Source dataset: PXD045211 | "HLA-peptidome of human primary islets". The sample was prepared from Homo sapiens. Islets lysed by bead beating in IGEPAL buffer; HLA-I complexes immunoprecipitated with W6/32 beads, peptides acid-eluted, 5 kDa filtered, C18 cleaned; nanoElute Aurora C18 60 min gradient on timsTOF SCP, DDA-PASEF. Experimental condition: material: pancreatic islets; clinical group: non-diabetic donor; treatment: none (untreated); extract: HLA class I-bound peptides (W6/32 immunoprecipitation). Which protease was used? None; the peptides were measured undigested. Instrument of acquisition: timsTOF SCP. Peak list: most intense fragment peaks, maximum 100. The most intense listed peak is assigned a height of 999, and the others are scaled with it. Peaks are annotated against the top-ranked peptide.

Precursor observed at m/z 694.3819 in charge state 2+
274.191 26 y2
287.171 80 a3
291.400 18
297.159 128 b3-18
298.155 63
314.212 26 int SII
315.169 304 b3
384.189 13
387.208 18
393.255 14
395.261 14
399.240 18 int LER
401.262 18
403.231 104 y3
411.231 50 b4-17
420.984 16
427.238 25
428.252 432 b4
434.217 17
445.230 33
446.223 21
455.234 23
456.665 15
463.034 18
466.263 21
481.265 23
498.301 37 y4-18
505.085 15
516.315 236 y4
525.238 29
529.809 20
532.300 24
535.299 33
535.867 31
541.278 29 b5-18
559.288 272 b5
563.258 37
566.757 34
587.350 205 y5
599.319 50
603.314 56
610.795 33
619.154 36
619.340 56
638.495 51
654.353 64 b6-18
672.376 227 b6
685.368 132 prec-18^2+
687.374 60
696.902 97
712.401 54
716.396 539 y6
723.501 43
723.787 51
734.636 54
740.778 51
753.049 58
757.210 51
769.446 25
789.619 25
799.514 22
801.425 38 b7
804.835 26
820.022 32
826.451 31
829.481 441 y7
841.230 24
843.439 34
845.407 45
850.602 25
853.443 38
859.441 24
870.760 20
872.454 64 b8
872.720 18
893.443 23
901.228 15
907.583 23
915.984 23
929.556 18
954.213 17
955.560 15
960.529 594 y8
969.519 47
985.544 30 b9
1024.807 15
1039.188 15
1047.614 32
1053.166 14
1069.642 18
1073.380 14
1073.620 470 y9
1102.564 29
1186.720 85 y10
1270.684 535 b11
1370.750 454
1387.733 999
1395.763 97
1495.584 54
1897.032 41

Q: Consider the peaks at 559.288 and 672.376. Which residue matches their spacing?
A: For a gap of 113.088, the match is leucine or isoleucine (L/I), with residue mass 113.084.

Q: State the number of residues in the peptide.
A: A total of 12 residues.

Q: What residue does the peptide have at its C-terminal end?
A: Valine [V].

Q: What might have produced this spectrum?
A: NSIIMLEALERV
Estimated confidence: 0.99
Next best: nothing close